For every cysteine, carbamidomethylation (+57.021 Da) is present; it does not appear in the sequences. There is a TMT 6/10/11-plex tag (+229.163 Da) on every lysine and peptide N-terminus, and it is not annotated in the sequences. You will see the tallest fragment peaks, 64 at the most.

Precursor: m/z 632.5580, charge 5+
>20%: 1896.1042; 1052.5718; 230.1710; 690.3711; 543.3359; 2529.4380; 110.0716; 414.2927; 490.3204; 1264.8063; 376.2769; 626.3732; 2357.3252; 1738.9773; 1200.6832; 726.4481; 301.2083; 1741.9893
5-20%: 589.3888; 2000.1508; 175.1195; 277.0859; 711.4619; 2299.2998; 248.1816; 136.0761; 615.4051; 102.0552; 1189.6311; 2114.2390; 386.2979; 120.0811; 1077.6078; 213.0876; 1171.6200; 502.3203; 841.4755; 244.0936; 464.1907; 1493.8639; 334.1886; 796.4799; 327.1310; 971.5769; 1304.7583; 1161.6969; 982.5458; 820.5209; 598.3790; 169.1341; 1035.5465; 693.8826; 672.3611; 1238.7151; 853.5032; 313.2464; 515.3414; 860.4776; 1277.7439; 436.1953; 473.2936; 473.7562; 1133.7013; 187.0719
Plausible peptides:
#1 AIEM[Oxidation]LGGELGSKIPVHPNDHVNK [near certain, 99%]
Molecular formula: C131[13C]12H235N34[15N]3O40S | Calculated mass: 3157.7526 Da | Precursor error: +0.3 ppm | Explained intensity: 61% | Cleavages seen: 13 of 22 | Protein match: Fumarate hydratase, mitochondrial (FH, P07954) | Species: Homo sapiens | Precursor neutral mass: 3157.754 Da
Ion assignments:
m/z 102.0552: immonium E
m/z 110.0716: immonium H
m/z 187.0719: GE internal
m/z 230.1710: intact tag
m/z 244.0936: GGE internal
m/z 277.0859: EM[Oxidation] internal
m/z 301.2083: b1
m/z 327.1310: PND internal
m/z 334.1886: PVH internal
m/z 376.2769: y1
m/z 386.2979: a2
m/z 414.2927: b2
m/z 464.1907: HPND internal
m/z 473.2936: y2-NH3
m/z 490.3204: y2
m/z 502.3203: GSK internal
m/z 515.3414: a3
m/z 543.3359: b3
m/z 589.3888: y3
m/z 615.4051: LGSK internal
m/z 626.3732: b4-CH4SO
m/z 672.3611: b4-H2O
m/z 690.3711: b4
m/z 726.4481: y4
m/z 796.4799: b6-CH4SO
m/z 841.4755: y5
m/z 853.5032: b7-CH4SO
m/z 860.4776: b6
m/z 982.5458: b8-CH4SO
m/z 1035.5465: y7-NH3
m/z 1052.5718: y7
m/z 1171.6200: y8-H2O
m/z 1189.6311: y8
m/z 2000.1508: y14
m/z 2299.2998: y17

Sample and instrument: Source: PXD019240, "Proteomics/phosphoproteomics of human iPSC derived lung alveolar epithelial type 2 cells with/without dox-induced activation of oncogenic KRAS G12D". Taxonomy: Homo sapiens. Conditions of this sample: strain: iPSC line with NKX2-1 GFP and SFTPC tdTomato reporters; material: iPSC-derived alveolar epithelial type 2 cells; genotype: doxycycline-inducible KRAS G12D in AAVS1; extract: whole proteome; tmt mix: doxycycline vs vehicle. The protein sample was treated with trypsin for digestion. Spectra were acquired on Q Exactive HF-X. Processing: isotope clusters collapsed and converted to charge 1; other peaks left as measured.